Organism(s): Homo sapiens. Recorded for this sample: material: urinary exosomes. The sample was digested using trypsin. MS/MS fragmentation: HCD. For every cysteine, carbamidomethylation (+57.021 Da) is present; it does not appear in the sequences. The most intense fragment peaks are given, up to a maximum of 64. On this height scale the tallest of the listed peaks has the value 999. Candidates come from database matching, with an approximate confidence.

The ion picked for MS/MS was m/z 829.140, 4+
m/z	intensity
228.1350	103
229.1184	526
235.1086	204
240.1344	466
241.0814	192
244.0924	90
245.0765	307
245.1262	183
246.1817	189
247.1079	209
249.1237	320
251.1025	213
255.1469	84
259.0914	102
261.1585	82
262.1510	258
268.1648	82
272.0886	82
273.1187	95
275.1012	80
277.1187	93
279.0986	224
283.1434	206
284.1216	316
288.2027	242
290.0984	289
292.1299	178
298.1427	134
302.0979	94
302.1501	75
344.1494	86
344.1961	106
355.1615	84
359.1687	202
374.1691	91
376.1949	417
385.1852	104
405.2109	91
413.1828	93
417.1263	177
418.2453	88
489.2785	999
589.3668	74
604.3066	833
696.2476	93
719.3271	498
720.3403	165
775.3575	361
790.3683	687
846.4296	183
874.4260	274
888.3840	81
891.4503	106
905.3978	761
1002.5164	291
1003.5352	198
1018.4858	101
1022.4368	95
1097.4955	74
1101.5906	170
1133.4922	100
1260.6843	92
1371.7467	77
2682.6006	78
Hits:
- SSDLTDRVKVWTSGQVEEYDLDADDINSR	0.99
Molecular formula: C139H217N39O55
Calculated monoisotopic mass: 3312.5382 Da
Bonds covered: 13 of 28
From protein: Aquaporin-1 (AQP1, P29972)
Protein's organism: Homo sapiens
Measured neutral mass: 3312.531 Da
Labelled peaks: y4 (489.2785), y5 (604.3066), y8 (905.3978), y7 (790.3683), int DL (229.1184), y6 (719.3271), y3 (376.1949), b7 (775.3575), b9 (1002.5164), b3 (290.0984), b8 (874.4260), y2 (262.1510), int YD (279.0986), int YD-CO (251.1025), y3-NH3 (359.1687), int EE-H2O (241.0814), y2-NH3 (245.1262), a8 (846.4296), int DADD (417.1263), b10 (1101.5906), int QV (228.1350), int EE (259.0914), y9 (1018.4858), int SGQ (273.1187), int DAD (302.0979), int TSGQ (374.1691), b3-H2O (272.0886)